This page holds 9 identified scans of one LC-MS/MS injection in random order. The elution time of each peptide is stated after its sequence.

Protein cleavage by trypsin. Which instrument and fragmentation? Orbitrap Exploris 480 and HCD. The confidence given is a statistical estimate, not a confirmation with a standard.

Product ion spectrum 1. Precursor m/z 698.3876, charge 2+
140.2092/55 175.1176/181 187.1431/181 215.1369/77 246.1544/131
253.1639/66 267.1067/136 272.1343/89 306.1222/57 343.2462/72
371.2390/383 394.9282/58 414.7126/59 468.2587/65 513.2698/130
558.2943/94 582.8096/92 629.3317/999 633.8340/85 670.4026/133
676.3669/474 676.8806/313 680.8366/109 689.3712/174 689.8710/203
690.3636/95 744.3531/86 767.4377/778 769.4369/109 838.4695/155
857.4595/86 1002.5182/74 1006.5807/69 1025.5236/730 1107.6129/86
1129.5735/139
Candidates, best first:
- TLRPALN[Deamidated]APATGGR (firm)
Annotated peaks: 629.3317 [y7] | 767.4377 [b7] | 1025.5236 [y11] | 371.2390 [b3] | 689.8710 [precursor-NH3++] | 187.1431 [a2] | 175.1176 [y1] | 689.3712 [precursor-H2O++] | 838.4695 [b8] | 513.2698 [y11++] | 558.2943 [y6] | 582.8096 [y12-NH3++] | 272.1343 [y3-NH3] | 1107.6129 [b11] | 744.3531 [y8] | 857.4595 [y9] | 215.1369 [b2] | 343.2462 [a3] | 1006.5807 [b10] | 468.2587 [b9++]
Recorded at 21.1 min

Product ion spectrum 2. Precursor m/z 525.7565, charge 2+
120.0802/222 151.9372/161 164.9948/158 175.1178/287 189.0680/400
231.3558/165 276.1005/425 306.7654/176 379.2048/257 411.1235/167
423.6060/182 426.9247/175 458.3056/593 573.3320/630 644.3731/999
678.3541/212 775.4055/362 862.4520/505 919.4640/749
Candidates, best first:
- MGSMADAVIR (firm)
Annotated peaks: 644.3731 [y6] | 919.4640 [y9] | 573.3320 [y5] | 458.3056 [y4] | 862.4520 [y8] | 276.1005 [b3] | 189.0680 [b2] | 775.4055 [y7] | 175.1178 [y1] | 379.2048 [y7-H2O++]
Recorded at 27.7 min

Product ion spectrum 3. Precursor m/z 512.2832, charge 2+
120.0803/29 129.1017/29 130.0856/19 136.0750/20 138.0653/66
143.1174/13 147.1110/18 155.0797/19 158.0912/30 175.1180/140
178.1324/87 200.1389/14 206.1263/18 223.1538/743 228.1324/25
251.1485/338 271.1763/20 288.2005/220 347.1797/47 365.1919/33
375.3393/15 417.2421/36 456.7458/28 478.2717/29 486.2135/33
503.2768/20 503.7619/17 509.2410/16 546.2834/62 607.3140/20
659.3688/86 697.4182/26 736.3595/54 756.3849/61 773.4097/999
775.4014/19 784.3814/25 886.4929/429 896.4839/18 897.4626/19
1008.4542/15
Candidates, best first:
- HINIEEIR (firm)
Annotated peaks: 773.4097 [y6] | 223.1538 [a2] | 886.4929 [y7] | 251.1485 [b2] | 288.2005 [y2] | 175.1180 [y1] | 659.3688 [y5] | 546.2834 [y4] | 756.3849 [y6-NH3] | 736.3595 [b6] | 347.1797 [b3-H2O] | 417.2421 [y3] | 365.1919 [b3] | 486.2135 [int NIEE] | 158.0912 [y1-NH3] | 478.2717 [b4] | 228.1324 [int IN] | 503.2768 [precursor-H2O++] | 607.3140 [b5] | 271.1763 [y2-NH3] | 503.7619 [precursor-NH3++] | 200.1389 [int IN-CO]
Recorded at 23.1 min

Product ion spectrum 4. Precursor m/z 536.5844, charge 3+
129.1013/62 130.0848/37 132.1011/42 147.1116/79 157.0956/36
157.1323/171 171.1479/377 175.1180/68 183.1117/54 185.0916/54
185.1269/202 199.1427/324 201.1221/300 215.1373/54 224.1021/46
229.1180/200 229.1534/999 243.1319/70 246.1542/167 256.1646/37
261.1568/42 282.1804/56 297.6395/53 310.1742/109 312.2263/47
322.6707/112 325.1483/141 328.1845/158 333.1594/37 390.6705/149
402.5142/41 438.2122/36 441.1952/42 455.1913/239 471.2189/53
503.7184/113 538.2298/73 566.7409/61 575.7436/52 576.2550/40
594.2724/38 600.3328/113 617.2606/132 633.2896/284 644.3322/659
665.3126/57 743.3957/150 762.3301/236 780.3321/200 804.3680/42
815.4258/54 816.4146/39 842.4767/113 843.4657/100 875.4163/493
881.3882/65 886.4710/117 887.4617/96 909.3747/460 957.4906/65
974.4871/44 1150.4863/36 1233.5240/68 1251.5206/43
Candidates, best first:
- RGHNEADEPSGTQPL (firm)
Annotated peaks: 229.1534 [y2] | 909.3747 [b8] | 455.1913 [b8++] | 762.3301 [b7-H2O] | 780.3321 [b7] | 390.6705 [b7++] | 617.2606 [b12-H2O++] | 503.7184 [b9++] | 538.2298 [b10-H2O++] | 1233.5240 [b12-H2O] | 566.7409 [b11-H2O++] | 665.3126 [b6] | 297.6395 [b5++] | 471.2189 [int PSGTQ] | 575.7436 [b11++] | 1251.5206 [b12] | 132.1011 [y1] | 804.3680 [precursor++] | 576.2550 [b5-H2O] | 594.2724 [b5] | 333.1594 [b6++] | 1150.4863 [b11]
Recorded at 15.3 min

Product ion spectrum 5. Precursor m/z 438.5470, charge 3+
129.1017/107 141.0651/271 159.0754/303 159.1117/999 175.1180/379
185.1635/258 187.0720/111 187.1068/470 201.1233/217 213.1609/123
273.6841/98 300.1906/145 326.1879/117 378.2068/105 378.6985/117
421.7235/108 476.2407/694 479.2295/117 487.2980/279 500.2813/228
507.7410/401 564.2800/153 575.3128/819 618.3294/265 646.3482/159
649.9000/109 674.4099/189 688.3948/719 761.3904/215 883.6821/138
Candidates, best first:
- GEIGDSHMGLAAR (firm)
Annotated peaks: 507.7410 [y10++] | 175.1180 [y1] | 159.0754 [a2] | 487.2980 [y5] | 618.3294 [y6] | 564.2800 [y11++] | 479.2295 [y9++] | 187.0720 [b2] | 421.7235 [y8++] | 378.2068 [y7++]
Recorded at 21.1 min

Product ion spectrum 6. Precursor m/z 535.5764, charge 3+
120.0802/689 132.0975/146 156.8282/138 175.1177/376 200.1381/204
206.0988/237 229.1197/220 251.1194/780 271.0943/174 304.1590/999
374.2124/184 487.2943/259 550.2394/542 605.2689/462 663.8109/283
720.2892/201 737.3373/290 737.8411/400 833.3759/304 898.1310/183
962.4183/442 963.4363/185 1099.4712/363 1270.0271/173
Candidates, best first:
- MFNIHELDWDER (firm)
Annotated peaks: 304.1590 [y2] | 251.1194 [a2] | 120.0802 [imm F] | 550.2394 [y8++] | 605.2689 [y4] | 962.4183 [y7] | 737.8411 [y11++ M+1] | 175.1177 [y1] | 1099.4712 [y8] | 833.3759 [y6] | 737.3373 [y11++] | 663.8109 [y10++] | 720.2892 [y5]
Recorded at 42.6 min

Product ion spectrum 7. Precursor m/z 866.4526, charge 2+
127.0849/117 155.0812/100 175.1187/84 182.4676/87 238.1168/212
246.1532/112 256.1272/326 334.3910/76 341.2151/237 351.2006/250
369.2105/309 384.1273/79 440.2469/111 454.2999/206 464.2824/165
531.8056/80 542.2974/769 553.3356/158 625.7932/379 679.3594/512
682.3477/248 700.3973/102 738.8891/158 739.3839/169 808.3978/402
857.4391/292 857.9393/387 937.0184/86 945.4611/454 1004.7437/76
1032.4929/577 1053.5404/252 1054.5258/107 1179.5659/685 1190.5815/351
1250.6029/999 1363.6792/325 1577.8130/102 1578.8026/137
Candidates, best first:
- GPTLIAFSHEHPGAAAR (firm)
Annotated peaks: 1250.6029 [y12] | 542.2974 [y6] | 1179.5659 [y11] | 1032.4929 [y10] | 679.3594 [y7] | 945.4611 [y9] | 808.3978 [y8] | 857.9393 [precursor-NH3++] | 625.7932 [y12++] | 1190.5815 [b11] | 256.1272 [b3] | 1363.6792 [y13] | 369.2105 [b4] | 857.4391 [precursor-H2O++] | 1053.5404 [b10] | 351.2006 [b4-H2O] | 682.3477 [y13++] | 341.2151 [a4] | 238.1168 [b3-H2O] | 739.3839 [y14++ M+1] | 464.2824 [b5-H2O] | 553.3356 [b6] | 738.8891 [y14++] | 127.0849 [a2] | 246.1532 [y2] | 1577.8130 [y15] | 700.3973 [b7] | 155.0812 [b2] | 175.1187 [y1]
Recorded at 41.0 min

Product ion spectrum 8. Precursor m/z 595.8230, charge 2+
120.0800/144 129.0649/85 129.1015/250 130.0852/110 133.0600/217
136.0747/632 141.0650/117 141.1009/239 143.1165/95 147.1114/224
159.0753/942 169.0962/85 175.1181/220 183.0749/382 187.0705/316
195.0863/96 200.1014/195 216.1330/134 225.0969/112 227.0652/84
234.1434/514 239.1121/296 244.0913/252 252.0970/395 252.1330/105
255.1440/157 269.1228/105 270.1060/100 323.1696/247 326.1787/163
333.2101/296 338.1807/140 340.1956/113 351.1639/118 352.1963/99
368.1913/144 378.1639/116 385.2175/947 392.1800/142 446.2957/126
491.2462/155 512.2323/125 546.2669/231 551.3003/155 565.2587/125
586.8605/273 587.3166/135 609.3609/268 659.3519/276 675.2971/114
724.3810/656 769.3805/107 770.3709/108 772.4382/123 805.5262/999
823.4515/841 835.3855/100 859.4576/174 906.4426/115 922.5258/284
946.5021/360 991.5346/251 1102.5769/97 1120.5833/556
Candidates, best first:
- AQS[Dehydrated]VVDYLVSK (good)
Annotated peaks: 823.4515 [y7] | 724.3810 [y6] | 136.0747 [imm Y] | 234.1434 [y2] | 252.0970 [b3-NH3] | 183.0749 [b2-NH3] | 333.2101 [y3] | 922.5258 [y8] | 609.3609 [y5] | 991.5346 [y9] | 129.1015 [y1-H2O] | 147.1114 [y1] | 200.1014 [b2] | 491.2462 [int VDYL] | 551.3003 [y10-H2O++] | 368.1913 [b4] | 392.1800 [int DYL] | 587.3166 [precursor-NH3++] | 216.1330 [y2-H2O] | 446.2957 [y4] | 565.2587 [b6-NH3] | 351.1639 [b4-NH3] | 378.1639 [int VDY] | 340.1956 [a4] | 130.0852 [y1-NH3] | 269.1228 [b3] | 1102.5769 [y10-NH3]
Recorded at 37.6 min

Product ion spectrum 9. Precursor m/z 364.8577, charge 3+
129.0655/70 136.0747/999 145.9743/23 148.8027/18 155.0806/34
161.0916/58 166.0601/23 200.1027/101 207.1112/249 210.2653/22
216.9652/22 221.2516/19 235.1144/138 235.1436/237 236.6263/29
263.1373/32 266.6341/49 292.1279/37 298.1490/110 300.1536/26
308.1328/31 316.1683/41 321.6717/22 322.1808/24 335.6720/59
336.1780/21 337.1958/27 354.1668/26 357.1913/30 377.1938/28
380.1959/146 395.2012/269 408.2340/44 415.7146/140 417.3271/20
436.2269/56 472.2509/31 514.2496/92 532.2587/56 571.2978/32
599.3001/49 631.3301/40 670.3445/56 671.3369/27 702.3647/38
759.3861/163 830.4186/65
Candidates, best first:
- VYAGAVHPHAA (firm)
Annotated peaks: 136.0747 [imm Y] | 395.2012 [y4] | 235.1436 [a2] | 759.3861 [y8] | 380.1959 [y8++] | 415.7146 [y9++] | 298.1490 [y3] | 200.1027 [int AGA] | 129.0655 [int AG] | 830.4186 [y9] | 161.0916 [y2] | 532.2587 [y5] | 266.6341 [y5++] | 316.1683 [y6++] | 631.3301 [y6] | 702.3647 [y7] | 292.1279 [int YAG] | 263.1373 [b2] | 377.1938 [y4-H2O]
Recorded at 13.7 min